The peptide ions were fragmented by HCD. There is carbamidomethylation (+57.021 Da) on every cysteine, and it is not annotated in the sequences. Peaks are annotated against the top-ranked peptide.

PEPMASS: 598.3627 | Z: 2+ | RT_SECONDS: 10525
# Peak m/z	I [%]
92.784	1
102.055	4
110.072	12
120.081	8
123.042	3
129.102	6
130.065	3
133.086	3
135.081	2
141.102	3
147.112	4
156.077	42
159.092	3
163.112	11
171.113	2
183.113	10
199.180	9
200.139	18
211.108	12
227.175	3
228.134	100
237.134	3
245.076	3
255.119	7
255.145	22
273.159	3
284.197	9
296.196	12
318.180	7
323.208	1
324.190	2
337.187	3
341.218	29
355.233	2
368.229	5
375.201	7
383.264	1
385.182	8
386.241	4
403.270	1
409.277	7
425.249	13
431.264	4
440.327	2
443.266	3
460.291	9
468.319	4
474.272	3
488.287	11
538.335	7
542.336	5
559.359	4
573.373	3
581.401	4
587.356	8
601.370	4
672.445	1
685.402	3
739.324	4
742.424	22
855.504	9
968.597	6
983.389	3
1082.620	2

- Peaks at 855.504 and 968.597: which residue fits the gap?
  The step is 113.093; leucine or isoleucine (L/I) has residue mass 113.084 and matches it.

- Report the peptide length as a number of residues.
  A total of 11 residues.

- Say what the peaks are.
  110.072 [imm H] | 120.081 [imm F] | 156.077 [y1] | 171.113 [int LG] | 199.180 [int LL-CO] | 200.139 [a2] | 211.108 [b2-NH3] | 227.175 [int LL] | 228.134 [b2] | 237.134 [y2-H2O] | 255.145 [y2] | 284.197 [int LLG] | 318.180 [int LGF] | 323.208 [b3-H2O] | 324.190 [b3-NH3] | 341.218 [b3] | 368.229 [y3] | 375.201 [int GFLG] | 383.264 [int LGLV] | 425.249 [y4] | 431.264 [int LLGF] | 538.335 [y5] | 685.402 [y6] | 742.424 [y7] | 855.504 [y8] | 968.597 [y9]

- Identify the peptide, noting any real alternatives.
  INLLGFLGLVH, 99%

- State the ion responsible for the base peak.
  At m/z 228.134: b2, corresponding to the first 2 residues (IN), charge 1+.

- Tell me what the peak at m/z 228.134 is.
  m/z 228.134, ion b2, the first 2 residues (IN), charge 1+.

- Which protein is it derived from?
  Follistatin-related protein 3 (FSTL3, O95633), residues 81 to 91.

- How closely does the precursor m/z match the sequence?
  Theoretical m/z 598.3635; mass error -1.4 ppm.